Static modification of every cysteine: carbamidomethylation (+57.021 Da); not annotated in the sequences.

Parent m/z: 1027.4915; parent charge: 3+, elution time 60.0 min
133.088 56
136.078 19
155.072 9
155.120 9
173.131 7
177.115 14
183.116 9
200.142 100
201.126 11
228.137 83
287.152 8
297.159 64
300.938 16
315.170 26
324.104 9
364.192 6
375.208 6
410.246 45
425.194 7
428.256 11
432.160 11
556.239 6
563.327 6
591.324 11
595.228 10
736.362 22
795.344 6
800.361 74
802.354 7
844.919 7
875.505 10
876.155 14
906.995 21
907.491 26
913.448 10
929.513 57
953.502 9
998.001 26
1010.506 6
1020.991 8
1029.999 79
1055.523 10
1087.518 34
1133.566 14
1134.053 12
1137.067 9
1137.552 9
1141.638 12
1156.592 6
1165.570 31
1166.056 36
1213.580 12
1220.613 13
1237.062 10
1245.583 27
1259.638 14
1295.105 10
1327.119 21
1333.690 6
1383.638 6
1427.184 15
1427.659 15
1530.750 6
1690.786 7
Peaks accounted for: 425.194 y(3)+ | 556.239 y(4)+ | 800.361 y(6)+ | 913.448 y(7)+ | 1220.613 y(10)+ | 1333.690 y(11)+ | 844.919 y(14)++ | 1029.999 y(18)++ | 1087.518 y(19)++ | 1165.570 y(21)++ | 1245.583 y(22)++ | 1327.119 y(23)++ | 1383.638 y(24)++ | 1427.184 y(25)++ | 228.137 b(2)+ | 315.170 b(3)+ | 428.256 b(4)+ | 591.324 b(5)+ | 736.362 y(6)-CH4SO+ | 998.001 y(18)-CH4SO++ | 1020.991 y(18)-H2O++ | 1133.566 y(21)-CH4SO++ | 1213.580 y(22)-CH4SO++ | 1237.062 y(22)-NH3++ | 1295.105 y(23)-CH4SO++ | 297.159 b(3)-H2O+ | 410.246 b(4)-H2O+ | 200.142 a(2)+ | 563.327 a(5)+ | 173.131 internal-IS-CO | 183.116 internal-IS-H2O | 201.126 internal-IS | 324.104 internal-YC | 364.192 internal-SLY | 432.160 internal-CGVD | 136.078 Y immonium
Assignment: NISLYCGVDPTGDSMHIGHLIPFMM[+15.9949]MK (50%) / NISLYCGVDPTGDSMHIGHLIPFMMM[+15.9949]K (45%)
Source protein: Tyrosine--tRNA ligase (tyrS, A0A2R8A3N8) | Protein positions: 30-56 | Protein's organism: Carnobacterium divergens | Observed mass: 3079.453 Da

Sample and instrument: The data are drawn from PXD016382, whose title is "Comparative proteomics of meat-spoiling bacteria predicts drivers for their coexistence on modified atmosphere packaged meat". Sample conditions: material: bacterial cells; medium: meat simulation medium; time: exponential growth phase. Digestion of the proteins employed trypsin. Spectra from Q Exactive HF-X, fragmentation method HCD.